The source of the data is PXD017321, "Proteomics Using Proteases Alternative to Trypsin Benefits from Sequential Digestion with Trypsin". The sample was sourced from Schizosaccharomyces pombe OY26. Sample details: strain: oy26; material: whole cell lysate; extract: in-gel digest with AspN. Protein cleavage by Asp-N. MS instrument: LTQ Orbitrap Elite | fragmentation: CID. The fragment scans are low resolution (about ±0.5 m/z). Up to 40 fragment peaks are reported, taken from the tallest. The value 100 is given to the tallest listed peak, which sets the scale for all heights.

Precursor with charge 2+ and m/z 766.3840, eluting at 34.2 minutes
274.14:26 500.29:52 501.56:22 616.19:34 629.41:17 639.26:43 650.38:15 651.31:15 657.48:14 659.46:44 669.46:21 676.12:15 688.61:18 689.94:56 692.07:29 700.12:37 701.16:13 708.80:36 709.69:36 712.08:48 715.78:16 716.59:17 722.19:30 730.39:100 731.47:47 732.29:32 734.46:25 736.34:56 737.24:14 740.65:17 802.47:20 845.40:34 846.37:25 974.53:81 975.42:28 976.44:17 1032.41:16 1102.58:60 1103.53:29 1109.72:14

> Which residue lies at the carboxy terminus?
R, arginine.

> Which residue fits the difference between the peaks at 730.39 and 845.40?
Here the gap is 115.01, a match for aspartate (D) with its residue mass of 115.03.

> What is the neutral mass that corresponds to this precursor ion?
1530.753 Da, found by subtracting 1.00728 from the m/z and multiplying the difference by 2.

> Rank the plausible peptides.
DVSKKEDTEPEVR
Confidence in the match: secure, 99%
Also possible: nothing close

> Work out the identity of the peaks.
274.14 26 a3 or y2
500.29 52 y4
501.56 22 ?
616.19 34 y10++
629.41 17 y5
639.26 43 ?
650.38 15 y11-H2O++
651.31 15 ?
657.48 14 ?
659.46 44 y11++
669.46 21 b6-H2O
676.12 15 ?
688.61 18 ?
689.94 56 ?
692.07 29 ?
700.12 37 ?
701.16 13 ?
708.80 36 y12++
709.69 36 ?
712.08 48 ?
715.78 16 ?
716.59 17 ?
722.19 30 ?
730.39 100 y6
731.47 47 y6 isotope
732.29 32 ?
734.46 25 ?
736.34 56 ?
737.24 14 ?
740.65 17 ?
802.47 20 b7
845.40 34 y7
846.37 25 ?
974.53 81 y8
975.42 28 y8 isotope
976.44 17 ?
1032.41 16 b9
1102.58 60 y9
1103.53 29 y9 isotope
1109.72 14 ?

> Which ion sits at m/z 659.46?
At m/z 659.46 the ion is y11++, which denotes the last 11 residues (SKKEDTEPEVR), charge 2+.